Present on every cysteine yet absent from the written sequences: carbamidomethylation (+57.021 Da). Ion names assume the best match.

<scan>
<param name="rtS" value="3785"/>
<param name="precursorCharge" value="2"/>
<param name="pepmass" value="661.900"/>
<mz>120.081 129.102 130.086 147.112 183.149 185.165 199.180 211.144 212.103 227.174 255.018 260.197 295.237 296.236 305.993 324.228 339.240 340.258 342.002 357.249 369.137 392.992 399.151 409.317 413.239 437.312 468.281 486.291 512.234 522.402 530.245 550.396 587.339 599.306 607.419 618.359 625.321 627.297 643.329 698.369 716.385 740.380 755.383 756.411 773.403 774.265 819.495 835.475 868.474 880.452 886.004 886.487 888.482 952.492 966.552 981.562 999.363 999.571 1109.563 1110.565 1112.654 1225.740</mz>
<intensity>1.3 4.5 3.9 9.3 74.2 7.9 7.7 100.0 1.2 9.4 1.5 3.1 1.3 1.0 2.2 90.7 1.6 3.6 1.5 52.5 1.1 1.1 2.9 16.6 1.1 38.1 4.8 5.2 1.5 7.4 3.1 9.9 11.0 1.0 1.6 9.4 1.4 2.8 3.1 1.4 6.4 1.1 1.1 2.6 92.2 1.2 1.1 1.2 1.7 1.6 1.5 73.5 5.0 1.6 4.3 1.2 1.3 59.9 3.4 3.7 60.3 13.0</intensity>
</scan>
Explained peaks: y1 at 147.112 | y2 at 260.197 | y3 at 357.249 | y4 at 486.291 | y5 at 587.339 | y6 at 716.385 | y7 at 773.403 | y8 at 886.487 | y9 at 999.571 | y10 at 1112.654 | y11 at 1225.740 | b2 at 211.144 | b3 at 324.228 | b4 at 437.312 | b5 at 550.396 | b6 at 607.419 | b9 at 966.552 | y1-H2O at 129.102 | y1-NH3 at 130.086 | y3-H2O at 339.240 | y4-H2O at 468.281 | y6-H2O at 698.369 | y8-H2O at 868.474 | y9-H2O at 981.562 | b8-H2O at 819.495 | a2 at 183.149 | a3 at 296.236 | a4 at 409.317 | a5 at 522.402 | int. LL-CO at 199.180 | int. LL at 227.174 | int. LLL at 340.258 | int. LLGE at 413.239
Sequence: PLLLLGETEPLK
Reliability: high, 99%
PTMs: none | Elemental formula: C62H107N13O18 | Calculated mass: 1321.7857 Da | Observed mass: 1321.785 Da | Order not fixed by the main ion series: none

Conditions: The sample was prepared from Homo sapiens. Digestion enzyme: trypsin. Fragmented using HCD.